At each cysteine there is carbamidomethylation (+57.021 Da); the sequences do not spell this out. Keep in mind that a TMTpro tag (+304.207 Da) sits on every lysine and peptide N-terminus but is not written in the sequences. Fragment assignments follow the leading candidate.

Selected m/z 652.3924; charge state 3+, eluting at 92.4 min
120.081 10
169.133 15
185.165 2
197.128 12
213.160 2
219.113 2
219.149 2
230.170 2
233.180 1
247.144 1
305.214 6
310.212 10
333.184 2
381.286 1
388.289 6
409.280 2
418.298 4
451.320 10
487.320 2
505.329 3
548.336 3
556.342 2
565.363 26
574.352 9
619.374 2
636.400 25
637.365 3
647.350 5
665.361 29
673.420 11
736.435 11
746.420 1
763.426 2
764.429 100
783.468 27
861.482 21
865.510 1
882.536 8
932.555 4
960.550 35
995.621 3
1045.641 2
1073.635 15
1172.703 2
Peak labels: 451.320 is y1 | 565.363 is y2 | 636.400 is y3 | 783.468 is y4 | 882.536 is y5 | 995.621 is y6 | 418.298 is b1 | 505.329 is b2 | 665.361 is b3 | 764.429 is b4 | 861.482 is b5 | 960.550 is b6 | 1073.635 is b7 | 1172.703 is b8 | 548.336 is y2-NH3 | 619.374 is y3-NH3 | 865.510 is y5-NH3 | 487.320 is b2-H2O | 647.350 is b3-H2O | 746.420 is b4-H2O | 637.365 is a3 | 736.435 is a4 | 932.555 is a6 | 1045.641 is a7 | 169.133 is int(VP-CO) | 185.165 is int(VL-CO) | 197.128 is int(VP) | 213.160 is int(VL) | 219.113 is int(FA) | 219.149 is int(VF-CO) | 247.144 is int(VF) | 310.212 is int(PVL) | 409.280 is int(VPVL) | 120.081 is imm(F) | 305.214 is cleaved tag
What it could be:
1. LSCVPVLVFANK (0.99)
Chemical formula: C78[13C]14H153N17[15N]4O22S; Theoretical neutral mass: 1954.1571 Da; Intensity explained: 92%; Bond coverage: 11 of 11; Organism: Rattus norvegicus; Neutral mass: 1954.155 Da; Order not shown by the fragments: none

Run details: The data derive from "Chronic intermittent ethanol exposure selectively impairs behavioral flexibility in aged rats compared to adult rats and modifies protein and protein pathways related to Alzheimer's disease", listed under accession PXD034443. Sample source (organism): Rattus norvegicus. Recorded for this sample: material: hippocampus; time: aged (70 weeks old at start); tmt mix: ethanol gavage and water gavage rats; fraction: 2. Proteins were cut into peptides with trypsin. What were the spectra measured on? Q Exactive HF.